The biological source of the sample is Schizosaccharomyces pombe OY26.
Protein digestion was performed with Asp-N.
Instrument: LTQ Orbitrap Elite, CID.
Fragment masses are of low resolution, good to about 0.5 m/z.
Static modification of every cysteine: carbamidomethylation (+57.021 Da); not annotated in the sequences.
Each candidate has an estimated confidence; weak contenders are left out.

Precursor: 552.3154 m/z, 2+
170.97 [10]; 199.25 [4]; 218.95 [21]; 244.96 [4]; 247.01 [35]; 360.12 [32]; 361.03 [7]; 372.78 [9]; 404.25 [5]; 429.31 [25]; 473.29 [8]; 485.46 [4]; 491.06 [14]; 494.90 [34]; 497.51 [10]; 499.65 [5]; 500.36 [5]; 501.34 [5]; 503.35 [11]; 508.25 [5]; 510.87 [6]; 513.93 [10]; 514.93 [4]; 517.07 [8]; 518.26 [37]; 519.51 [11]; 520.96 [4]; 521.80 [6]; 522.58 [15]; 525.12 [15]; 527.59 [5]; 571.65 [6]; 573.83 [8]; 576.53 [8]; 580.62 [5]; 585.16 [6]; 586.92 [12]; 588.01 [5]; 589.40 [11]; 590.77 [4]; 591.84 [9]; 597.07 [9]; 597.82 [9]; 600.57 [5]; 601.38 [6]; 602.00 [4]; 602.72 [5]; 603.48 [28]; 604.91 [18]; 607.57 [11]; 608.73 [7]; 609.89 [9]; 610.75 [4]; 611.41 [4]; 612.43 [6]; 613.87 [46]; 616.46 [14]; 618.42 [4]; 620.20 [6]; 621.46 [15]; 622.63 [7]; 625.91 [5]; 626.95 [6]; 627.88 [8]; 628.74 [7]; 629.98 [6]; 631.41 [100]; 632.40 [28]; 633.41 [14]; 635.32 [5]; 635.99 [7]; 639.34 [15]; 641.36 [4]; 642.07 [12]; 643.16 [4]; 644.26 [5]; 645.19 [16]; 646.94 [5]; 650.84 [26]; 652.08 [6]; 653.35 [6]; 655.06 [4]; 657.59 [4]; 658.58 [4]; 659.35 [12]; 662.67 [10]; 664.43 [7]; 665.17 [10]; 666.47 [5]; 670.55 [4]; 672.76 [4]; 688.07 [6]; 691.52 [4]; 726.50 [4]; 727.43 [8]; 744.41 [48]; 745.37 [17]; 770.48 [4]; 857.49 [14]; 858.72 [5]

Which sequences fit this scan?
DMLILNRTK [very high, 99%]

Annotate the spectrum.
{"631.41": "y5", "744.41": "y6", "518.26": "y4", "247.01": "b2", "494.90": "y8++", "360.12": "b3", "632.40": "y5 isotope", "218.95": "a2", "745.37": "y6 isotope", "857.49": "y7", "372.78": "y6++", "473.29": "b4", "727.43": "y6-NH3", "361.03": "b3 isotope", "404.25": "y3", "726.50": "y6-H2O"}